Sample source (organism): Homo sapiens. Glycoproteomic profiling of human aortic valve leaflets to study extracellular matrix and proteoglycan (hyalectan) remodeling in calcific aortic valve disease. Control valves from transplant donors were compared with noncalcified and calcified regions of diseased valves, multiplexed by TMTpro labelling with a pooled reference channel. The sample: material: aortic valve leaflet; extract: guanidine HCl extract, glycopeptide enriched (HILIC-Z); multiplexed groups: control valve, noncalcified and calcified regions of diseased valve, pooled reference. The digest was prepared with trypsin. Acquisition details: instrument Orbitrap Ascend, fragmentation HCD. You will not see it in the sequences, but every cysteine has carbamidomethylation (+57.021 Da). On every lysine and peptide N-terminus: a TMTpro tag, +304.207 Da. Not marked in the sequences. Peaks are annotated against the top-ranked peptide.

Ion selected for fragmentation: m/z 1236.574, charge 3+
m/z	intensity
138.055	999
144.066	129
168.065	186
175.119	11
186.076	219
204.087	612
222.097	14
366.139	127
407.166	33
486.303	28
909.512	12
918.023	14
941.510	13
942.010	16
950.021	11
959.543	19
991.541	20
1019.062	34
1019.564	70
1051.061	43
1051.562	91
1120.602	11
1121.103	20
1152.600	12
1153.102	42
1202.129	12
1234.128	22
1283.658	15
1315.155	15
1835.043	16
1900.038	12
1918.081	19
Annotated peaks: no ion series assigned
Best match: none found
Measured neutral mass: 3706.700 Da